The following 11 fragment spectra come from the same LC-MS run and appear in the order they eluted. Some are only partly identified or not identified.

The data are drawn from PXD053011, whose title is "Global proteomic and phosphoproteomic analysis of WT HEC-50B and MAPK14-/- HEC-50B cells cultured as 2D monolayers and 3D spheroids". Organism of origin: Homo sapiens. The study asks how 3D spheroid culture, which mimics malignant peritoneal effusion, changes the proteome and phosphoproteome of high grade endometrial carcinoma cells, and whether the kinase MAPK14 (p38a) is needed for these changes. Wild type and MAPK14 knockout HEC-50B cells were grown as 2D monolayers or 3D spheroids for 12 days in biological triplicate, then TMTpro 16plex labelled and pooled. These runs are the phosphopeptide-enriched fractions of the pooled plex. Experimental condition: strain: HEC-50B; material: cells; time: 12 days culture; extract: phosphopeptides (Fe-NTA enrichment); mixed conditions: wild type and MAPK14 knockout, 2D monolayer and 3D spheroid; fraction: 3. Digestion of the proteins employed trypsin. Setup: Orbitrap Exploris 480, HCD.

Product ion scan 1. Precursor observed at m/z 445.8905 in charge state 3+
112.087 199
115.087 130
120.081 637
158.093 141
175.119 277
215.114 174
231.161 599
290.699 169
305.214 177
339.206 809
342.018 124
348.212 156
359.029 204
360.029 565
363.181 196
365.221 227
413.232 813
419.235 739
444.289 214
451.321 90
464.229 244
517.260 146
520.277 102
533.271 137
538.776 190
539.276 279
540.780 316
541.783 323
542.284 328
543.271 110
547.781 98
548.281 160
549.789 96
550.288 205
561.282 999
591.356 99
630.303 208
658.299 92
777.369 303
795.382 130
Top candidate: (tmtpro)-RFS(ph)PTMGR, probability 99%
Mods: a TMTpro tag on the N-terminus and phosphorylation on S3
Calculated mass: 1334.6491 Da
Precursor mass error: +0.4 ppm
Bonds covered: 5 of 7
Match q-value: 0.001
Specificity: one end was not made by the enzyme
Annotated peaks:
R-NH3 immonium: 112.09
F immonium: 120.08
y1-NH3: 158.09
y1: 175.12
y2-NH3: 215.11
b1^2: 231.16
whole tag: 305.21
b3-H3PO4^2: 339.21
y3: 363.18
p-H3PO4^3: 413.23
y4: 464.23
y5-H2O: 543.27
y5: 561.28
b2-NH3: 591.36
y6-H3PO4: 630.30
y7-H3PO4: 777.37

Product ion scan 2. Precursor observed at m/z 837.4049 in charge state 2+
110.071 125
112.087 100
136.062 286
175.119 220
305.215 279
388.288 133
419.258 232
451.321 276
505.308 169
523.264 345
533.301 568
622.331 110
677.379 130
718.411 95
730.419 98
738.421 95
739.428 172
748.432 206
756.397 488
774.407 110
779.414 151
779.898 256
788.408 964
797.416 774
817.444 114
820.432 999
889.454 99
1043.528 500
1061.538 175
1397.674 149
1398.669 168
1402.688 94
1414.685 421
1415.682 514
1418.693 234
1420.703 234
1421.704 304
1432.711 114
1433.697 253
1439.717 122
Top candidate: (tmtpro)-NNPGS(ph)PTVSNFR, probability 95%
Mods: a TMTpro tag on the N-terminus and phosphorylation on S5
Calculated mass: 1672.7895 Da
Precursor mass error: +3.4 ppm
Bonds covered: 6 of 11
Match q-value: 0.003
Specificity: one end was not made by the enzyme
Annotated peaks:
R-NH3 immonium: 112.09
y1: 175.12
whole tag: 305.22
b1: 419.26
a2: 505.31
y4: 523.26
b2: 533.30
y5: 622.33
b5-H3PO4: 756.40
p-H3PO4^2: 788.41
y7: 820.43
y8-H3PO4: 889.45
y10-H3PO4: 1043.53

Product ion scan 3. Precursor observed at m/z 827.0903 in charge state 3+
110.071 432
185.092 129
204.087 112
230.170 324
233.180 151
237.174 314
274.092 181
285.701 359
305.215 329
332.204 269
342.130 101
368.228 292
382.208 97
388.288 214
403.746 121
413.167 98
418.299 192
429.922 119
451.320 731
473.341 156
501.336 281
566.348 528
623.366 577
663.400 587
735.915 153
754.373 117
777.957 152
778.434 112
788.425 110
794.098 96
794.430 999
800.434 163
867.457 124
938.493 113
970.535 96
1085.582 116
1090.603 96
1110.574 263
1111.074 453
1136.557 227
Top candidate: (tmtpro)-TC(cam)STLAES(ph)PRNGLQEK(tmtpro), probability 75%; other, probability 25%
Annotated peaks:
whole tag: 305.22
y1: 451.32
y8^2: 623.37
b4: 754.37
p-H3PO4^3: 794.43
b5: 867.46
b6: 938.49
b8-H3PO4: 1136.56

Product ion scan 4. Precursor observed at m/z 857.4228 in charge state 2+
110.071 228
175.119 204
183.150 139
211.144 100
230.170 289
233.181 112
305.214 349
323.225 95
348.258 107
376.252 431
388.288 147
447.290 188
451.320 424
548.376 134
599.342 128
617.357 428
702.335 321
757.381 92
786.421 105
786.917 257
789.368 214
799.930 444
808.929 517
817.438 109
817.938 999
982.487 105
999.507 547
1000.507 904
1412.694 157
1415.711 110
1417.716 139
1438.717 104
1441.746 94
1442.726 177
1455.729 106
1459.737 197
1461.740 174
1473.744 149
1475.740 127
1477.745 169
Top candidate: (tmtpro)-AATS(ph)PLSPMANGGR, probability 85%; (tmtpro)-AAT(ph)SPLSPMANGGR, probability 5%
Too few site-determining ions to place the modification firmly.
Mods: a TMTpro tag on the N-terminus and phosphorylation on S4
Calculated mass: 1712.8242 Da
Precursor mass error: +4.0 ppm
Bonds covered: 6 of 13
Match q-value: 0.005
Specificity: one end was not made by the enzyme
Annotated peaks (first sequence):
y1: 175.12
whole tag: 305.21
a1: 348.26
b1: 376.25
b2: 447.29
b4-H3PO4: 617.36
y7: 702.34
y8: 789.37
y10-NH3: 982.49
y10: 999.51
b13-H3PO4: 1441.75

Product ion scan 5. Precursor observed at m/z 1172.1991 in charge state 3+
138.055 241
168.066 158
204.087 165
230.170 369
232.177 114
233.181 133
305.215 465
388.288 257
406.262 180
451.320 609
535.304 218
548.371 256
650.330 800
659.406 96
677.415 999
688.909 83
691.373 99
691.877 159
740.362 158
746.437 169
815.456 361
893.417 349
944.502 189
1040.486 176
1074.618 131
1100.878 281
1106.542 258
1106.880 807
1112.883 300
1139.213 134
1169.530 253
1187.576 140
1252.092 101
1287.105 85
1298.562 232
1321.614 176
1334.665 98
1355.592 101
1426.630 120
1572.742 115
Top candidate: (tmtpro)-TEDGGEFEEGASENNAK(tmtpro)ES(ph)S(ph)PEK(tmtpro) picked at isotope +1, probability 95%
Mods: a TMTpro tag on the N-terminus, a TMTpro tag on K17, phosphorylation on S19, phosphorylation on S20 and a TMTpro tag on K23
Calculated mass: 3512.5691 Da
Bonds covered: 14 of 22
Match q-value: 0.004
Annotated peaks:
whole tag: 305.22
b1: 406.26
y1: 451.32
b2: 535.30
b3: 650.33
y3-H2O: 659.41
y3: 677.42
y4-H3PO4: 746.44
b6: 893.42
b7: 1040.49
p-H3PO4^3: 1139.21
b8: 1169.53
b17^2: 1187.58
b18^2: 1252.09
b9: 1298.56
b10: 1355.59
b11: 1426.63
y7: 1572.74

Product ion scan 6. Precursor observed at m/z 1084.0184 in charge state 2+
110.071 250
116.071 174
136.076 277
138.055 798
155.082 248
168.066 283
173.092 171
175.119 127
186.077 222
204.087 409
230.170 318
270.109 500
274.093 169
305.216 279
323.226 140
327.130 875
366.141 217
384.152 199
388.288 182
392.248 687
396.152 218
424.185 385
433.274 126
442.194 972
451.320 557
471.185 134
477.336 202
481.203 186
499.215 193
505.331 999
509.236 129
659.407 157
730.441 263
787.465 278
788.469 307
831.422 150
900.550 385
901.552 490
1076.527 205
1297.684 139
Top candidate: (tmtpro)-SLPGAGLSS(ph)QELSGGPGDGP, probability 40%; (tmtpro)-SLPGAGLS(ph)SQELSGGPGDGP, probability 35%; (tmtpro)-SLPGAGLSSQELS(ph)GGPGDGP, probability 25%
Too few site-determining ions to place the modification firmly.
Annotated peaks (first sequence):
y1: 116.07
y2-H2O: 155.08
y2: 173.09
y3-H2O: 270.11
whole tag: 305.22
y4-H2O: 327.13
b1: 392.25
y5-H2O: 424.19
y5: 442.19
a2: 477.34
y6-H2O: 481.20
y6: 499.22
b2: 505.33
b4: 659.41
b5: 730.44
b6: 787.47
b7: 900.55

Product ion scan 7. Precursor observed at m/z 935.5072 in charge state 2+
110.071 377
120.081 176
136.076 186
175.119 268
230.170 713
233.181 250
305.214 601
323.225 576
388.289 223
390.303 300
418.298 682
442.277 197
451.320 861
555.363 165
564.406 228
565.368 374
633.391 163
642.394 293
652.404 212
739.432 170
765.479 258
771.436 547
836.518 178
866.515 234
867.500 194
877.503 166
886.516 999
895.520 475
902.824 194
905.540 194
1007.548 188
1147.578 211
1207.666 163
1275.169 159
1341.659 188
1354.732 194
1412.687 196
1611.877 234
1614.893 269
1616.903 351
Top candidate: (tmtpro)-LFSSQS(ph)ASNLK(tmtpro), probability 99%
Mods: a TMTpro tag on the N-terminus, phosphorylation on S6 and a TMTpro tag on K11
Calculated mass: 1868.9894 Da
Precursor mass error: +5.6 ppm
Bonds covered: 9 of 10
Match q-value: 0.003
Specificity: one end was not made by the enzyme
Annotated peaks:
F immonium: 120.08
whole tag: 305.21
a1: 390.30
b1: 418.30
y1: 451.32
y2: 564.41
b2: 565.37
b3: 652.40
b4: 739.43
y4: 765.48
y5: 836.52
b5: 867.50
p-H3PO4^2: 886.52
y6-H3PO4: 905.54
b7-H3PO4: 1007.55
y9-H3PO4: 1207.67
y10-H3PO4: 1354.73

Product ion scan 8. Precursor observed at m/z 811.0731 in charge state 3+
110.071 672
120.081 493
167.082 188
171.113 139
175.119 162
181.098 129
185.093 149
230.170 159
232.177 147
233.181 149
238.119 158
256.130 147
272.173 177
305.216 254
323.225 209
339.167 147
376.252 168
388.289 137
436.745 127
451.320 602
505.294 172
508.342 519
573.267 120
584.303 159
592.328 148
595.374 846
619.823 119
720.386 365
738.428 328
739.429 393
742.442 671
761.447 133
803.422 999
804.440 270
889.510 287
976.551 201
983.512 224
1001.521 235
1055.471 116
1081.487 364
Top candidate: (tmtpro)-AESQT(ph)PTPSATSFFSGK(tmtpro), probability 90%; (tmtpro)-AESQTPT(ph)PSATSFFSGK(tmtpro), probability 5%
Too few site-determining ions to place the modification firmly.
Mods: a TMTpro tag on the N-terminus, phosphorylation on T5 and a TMTpro tag on K17
Calculated mass: 2430.1965 Da
Precursor mass error: +0.4 ppm
Bonds covered: 10 of 16
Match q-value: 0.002
Specificity: one end was not made by the enzyme
Annotated peaks (first sequence):
F immonium: 120.08
int PS-H2O: 167.08
int PS: 185.09
int PSA-H2O: 238.12
int PSA: 256.13
whole tag: 305.22
b1: 376.25
y5-NH3^2: 436.75
y1: 451.32
b2: 505.29
y2: 508.34
b3: 592.33
y3: 595.37
b4: 720.39
y4: 742.44
b5-H3PO4: 803.42
y5: 889.51
y6: 976.55
b7-H3PO4: 1001.52
b7-H2O: 1081.49

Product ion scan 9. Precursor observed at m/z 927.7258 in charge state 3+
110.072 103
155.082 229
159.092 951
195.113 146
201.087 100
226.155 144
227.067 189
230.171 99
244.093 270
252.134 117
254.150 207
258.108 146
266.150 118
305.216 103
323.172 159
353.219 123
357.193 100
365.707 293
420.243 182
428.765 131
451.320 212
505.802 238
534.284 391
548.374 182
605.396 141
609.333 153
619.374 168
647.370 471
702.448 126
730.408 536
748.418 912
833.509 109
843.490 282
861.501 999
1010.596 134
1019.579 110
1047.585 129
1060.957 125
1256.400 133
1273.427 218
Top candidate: (tmtpro)-DNLTLWTSDSAGEEC(cam)DAAEGAEN + a sodium ion in place of a proton (+21.982 Da) (site open), probability 40%; other, probability 60%
Annotated peaks:
W immonium: 159.09
int AE: 201.09
y2-H2O: 244.09
int AGE: 258.11
whole tag: 305.22
b1: 420.24
b2: 534.28
a3: 619.37
b3: 647.37
b4-H2O: 730.41
b4: 748.42
a5: 833.51
b5-H2O: 843.49
b5: 861.50
b6: 1047.59
y12-NH3: 1256.40
y12: 1273.43

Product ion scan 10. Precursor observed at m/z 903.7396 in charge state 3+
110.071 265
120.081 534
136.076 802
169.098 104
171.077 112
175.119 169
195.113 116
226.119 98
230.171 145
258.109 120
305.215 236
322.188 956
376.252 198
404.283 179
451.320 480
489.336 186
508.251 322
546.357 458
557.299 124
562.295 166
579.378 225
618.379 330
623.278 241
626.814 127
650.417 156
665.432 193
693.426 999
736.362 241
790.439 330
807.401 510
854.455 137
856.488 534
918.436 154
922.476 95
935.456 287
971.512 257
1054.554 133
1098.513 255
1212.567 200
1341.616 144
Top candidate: (tmtpro)-ALGFYDT(ph)SEENYQALDADFR, probability 65%; (tmtpro)-ALGFYDTS(ph)EENYQALDADFR, probability 35%
Too few site-determining ions to place the modification firmly.
Annotated peaks (first sequence):
F immonium: 120.08
Y immonium: 136.08
y1: 175.12
whole tag: 305.22
y2: 322.19
b1: 376.25
b2: 489.34
y4: 508.25
b3: 546.36
y5: 623.28
a4: 665.43
b4: 693.43
y6: 736.36
y7: 807.40
b5: 856.49
y8-NH3: 918.44
y8: 935.46
b6: 971.51
b7-H3PO4: 1054.55
y9: 1098.51
y10: 1212.57
y11: 1341.62

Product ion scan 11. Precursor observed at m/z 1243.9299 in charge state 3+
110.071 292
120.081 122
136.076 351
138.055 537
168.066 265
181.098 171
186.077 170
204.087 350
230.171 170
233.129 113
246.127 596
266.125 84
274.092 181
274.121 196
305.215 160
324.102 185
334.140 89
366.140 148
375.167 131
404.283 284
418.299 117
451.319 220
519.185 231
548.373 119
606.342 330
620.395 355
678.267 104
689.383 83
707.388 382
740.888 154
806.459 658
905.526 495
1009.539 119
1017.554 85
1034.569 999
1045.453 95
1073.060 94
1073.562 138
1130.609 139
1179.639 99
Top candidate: (tmtpro)-VSDTVVEPYNATLSVHQLVENTDETYC(cam)IDN, probability 60%; other, probability 40%
Annotated peaks:
H immonium: 110.07
Y immonium: 136.08
int C(cam)I-CO: 246.13
int HQ: 266.13
int C(cam)I: 274.12
whole tag: 305.22
int YC(cam): 324.10
int PYN: 375.17
b1: 404.28
b3: 606.34
b4-H2O: 689.38
b4: 707.39
b5: 806.46
b6: 905.53
b7: 1034.57
b17^2: 1073.06
b17^2 isotope: 1073.56